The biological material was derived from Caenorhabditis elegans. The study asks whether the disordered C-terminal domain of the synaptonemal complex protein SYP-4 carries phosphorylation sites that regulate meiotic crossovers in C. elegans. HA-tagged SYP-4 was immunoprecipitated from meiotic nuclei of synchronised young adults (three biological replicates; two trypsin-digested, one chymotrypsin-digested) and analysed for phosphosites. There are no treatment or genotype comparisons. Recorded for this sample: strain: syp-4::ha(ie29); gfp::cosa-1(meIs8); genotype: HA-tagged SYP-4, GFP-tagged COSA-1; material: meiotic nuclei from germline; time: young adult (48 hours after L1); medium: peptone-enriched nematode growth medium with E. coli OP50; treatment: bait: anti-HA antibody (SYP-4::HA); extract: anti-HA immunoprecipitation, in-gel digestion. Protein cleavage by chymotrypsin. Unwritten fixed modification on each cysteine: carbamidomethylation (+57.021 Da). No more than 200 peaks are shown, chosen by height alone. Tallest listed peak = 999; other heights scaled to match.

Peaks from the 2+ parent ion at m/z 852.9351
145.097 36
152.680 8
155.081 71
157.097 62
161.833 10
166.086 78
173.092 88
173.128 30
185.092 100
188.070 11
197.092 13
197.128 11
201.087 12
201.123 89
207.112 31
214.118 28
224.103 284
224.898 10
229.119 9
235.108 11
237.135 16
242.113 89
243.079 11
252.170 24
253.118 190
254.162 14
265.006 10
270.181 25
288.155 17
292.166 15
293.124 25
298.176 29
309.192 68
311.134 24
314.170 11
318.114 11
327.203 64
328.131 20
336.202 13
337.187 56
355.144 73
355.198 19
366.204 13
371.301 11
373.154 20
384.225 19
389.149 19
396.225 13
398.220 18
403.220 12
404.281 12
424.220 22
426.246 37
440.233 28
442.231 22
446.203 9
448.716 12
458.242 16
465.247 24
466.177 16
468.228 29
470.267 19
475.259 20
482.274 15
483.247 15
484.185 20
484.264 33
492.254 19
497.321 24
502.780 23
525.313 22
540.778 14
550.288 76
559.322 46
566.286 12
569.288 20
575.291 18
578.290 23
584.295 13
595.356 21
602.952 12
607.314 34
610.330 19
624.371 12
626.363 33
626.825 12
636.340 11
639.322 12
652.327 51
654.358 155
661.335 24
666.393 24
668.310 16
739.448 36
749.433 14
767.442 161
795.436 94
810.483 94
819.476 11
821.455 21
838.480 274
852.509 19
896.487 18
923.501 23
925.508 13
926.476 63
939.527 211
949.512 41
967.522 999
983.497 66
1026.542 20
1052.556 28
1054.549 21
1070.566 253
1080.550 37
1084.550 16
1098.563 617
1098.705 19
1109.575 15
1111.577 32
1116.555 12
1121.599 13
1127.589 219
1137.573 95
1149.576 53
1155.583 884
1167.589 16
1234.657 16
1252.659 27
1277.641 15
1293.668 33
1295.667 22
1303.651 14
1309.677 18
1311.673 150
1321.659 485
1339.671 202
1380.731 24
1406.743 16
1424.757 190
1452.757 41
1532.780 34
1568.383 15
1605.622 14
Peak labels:
145.097 → a2
155.081 → b2-H2O
157.097 → internal-PS-CO
166.086 → y1
173.092 → b2
173.128 → internal-SI-CO
185.092 → internal-PS
201.087 → internal-AE
201.123 → internal-SI
224.103 → internal-GPS-H2O
229.119 → internal-VE
235.108 → y2-H2O
242.113 → internal-GPS
253.118 → y2
254.162 → internal-PR
288.155 → internal-SIS
298.176 → internal-PSI
314.170 → internal-ELA
318.114 → internal-EMG
355.198 → internal-GPSI
366.204 → y3
373.154 → internal-MGPS
389.149 → internal-AEMG
426.246 → b4
475.259 → b9-H2O^2
482.274 → internal-PRVE
484.264 → b9^2
497.321 → a5
525.313 → b5
540.778 → b10-H2O^2
550.288 → y5
569.288 → b11-H2O^2
578.290 → b11^2
595.356 → internal-PRVEL
607.314 → y6
626.363 → a6
626.825 → b12^2
654.358 → b6
661.335 → b13-H2O^2
666.393 → internal-PRVELA
739.448 → a7
749.433 → b7-H2O
767.442 → b7
810.483 → a8
821.455 → b8-NH3
838.480 → b8
939.527 → a9
949.512 → b9-H2O
967.522 → b9
1070.566 → a10
1080.550 → b10-H2O
1098.563 → b10
1127.589 → a11
1137.573 → b11-H2O
1155.583 → b11
1311.673 → a13
1321.659 → b13-H2O
1339.671 → b13
1424.757 → a14
1452.757 → b14
1532.780 → y14
Rank 1: ATPRVELAEMGPSISF
Assignment confidence: 0.99
Monoisotopic mass: 1703.8553 Da
Explained intensity: 78%
Source protein: Ribosome production factor 2 homolog (Y54E10A.10, Q9N3F0)
Protein positions: 206-221
Precursor neutral mass: 1703.856 Da
Peptide ends: one end was not made by the enzyme